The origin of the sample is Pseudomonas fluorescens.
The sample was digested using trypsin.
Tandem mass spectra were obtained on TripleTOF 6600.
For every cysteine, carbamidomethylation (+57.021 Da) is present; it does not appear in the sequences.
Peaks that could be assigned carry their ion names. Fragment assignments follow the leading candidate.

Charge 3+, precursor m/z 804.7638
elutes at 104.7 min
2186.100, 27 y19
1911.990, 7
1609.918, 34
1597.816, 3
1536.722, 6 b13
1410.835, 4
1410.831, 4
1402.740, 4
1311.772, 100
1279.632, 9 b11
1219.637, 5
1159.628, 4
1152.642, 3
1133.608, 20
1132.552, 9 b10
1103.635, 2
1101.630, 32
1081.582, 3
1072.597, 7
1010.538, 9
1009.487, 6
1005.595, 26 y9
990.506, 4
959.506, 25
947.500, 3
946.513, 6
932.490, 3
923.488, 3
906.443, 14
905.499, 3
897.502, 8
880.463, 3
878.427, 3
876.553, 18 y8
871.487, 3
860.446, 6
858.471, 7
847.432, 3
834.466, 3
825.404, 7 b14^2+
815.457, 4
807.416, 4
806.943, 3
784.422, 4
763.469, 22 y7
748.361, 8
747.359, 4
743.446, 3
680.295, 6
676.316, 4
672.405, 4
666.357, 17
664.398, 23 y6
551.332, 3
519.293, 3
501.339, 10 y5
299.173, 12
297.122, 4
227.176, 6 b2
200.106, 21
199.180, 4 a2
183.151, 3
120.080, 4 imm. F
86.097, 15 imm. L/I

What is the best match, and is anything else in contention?
ILSSFKDDPEFQELVYGLALK (0.99)
Further peaks fit a co-eluting peptide: AQVPIPVAAFLLNEK [z=2] - b3 299.173, y7 834.466, y10 1101.630, y12 1311.772, y13 1410.835